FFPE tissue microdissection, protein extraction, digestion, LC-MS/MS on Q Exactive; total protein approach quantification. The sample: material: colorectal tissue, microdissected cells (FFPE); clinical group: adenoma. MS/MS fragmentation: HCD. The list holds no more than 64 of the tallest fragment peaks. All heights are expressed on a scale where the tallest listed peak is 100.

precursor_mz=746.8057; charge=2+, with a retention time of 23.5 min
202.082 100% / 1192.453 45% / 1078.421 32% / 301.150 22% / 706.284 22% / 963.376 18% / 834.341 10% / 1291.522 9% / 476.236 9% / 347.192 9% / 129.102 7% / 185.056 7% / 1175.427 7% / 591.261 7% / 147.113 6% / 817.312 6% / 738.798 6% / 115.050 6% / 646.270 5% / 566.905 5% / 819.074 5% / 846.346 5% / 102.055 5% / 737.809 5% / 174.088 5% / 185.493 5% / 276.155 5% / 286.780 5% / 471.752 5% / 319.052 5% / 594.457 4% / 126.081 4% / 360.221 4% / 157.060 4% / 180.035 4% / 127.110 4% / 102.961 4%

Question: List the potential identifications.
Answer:
- SNVNDEQDDEAEK - 99%

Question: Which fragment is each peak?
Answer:
mz,ion
147.11,y1
276.16,y2
347.19,y3
476.24,y4
591.26,y5
706.28,y6
834.34,y7
963.38,y8
1078.42,y9
1192.45,y10
1291.52,y11
646.27,y11^2
202.08,b2
301.15,b3
129.10,y1-H2O
817.31,y7-NH3
1175.43,y10-NH3
185.06,b2-NH3
174.09,a2
737.81,parent-H2O^2
102.06,immonium E

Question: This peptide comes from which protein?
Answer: RalBP1-associated Eps domain-containing protein 1 (REPS1, Q96D71), residues 639 to 651.